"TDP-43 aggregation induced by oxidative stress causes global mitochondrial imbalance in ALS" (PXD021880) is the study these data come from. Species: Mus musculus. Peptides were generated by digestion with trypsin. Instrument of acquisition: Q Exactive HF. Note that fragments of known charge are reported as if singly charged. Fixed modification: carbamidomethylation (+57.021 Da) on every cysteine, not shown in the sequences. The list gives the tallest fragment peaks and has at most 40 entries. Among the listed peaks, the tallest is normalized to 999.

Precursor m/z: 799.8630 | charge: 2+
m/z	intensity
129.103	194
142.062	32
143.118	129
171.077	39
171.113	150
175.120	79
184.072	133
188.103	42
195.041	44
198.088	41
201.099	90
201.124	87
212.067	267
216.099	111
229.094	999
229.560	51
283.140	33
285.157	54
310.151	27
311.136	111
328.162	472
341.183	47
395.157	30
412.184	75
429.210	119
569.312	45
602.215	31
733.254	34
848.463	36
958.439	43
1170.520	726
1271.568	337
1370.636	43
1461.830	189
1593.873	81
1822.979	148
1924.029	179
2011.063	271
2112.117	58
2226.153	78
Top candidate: NNVTPDMEEMYKK
Reliability: 90%
Not ruled out: none
PTMs: none | Theoretical neutral mass: 1597.7116 Da | Error: -0.1 ppm | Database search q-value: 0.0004 | Precursor neutral mass: 1597.711 Da
What each peak is: y4 at 569.312; y7 at 958.439; y9 at 1170.520; y10 at 1271.568; y11 at 1370.636; b2 at 229.094; b3 at 328.162; b4 at 429.210; y1-H2O at 129.103; b2-NH3 at 212.067; b3-H2O at 310.151; b3-NH3 at 311.136; b4-NH3 at 412.184; a2 at 201.099; internal-VT at 201.124; internal-PDMEE at 602.215; internal-PDMEEM at 733.254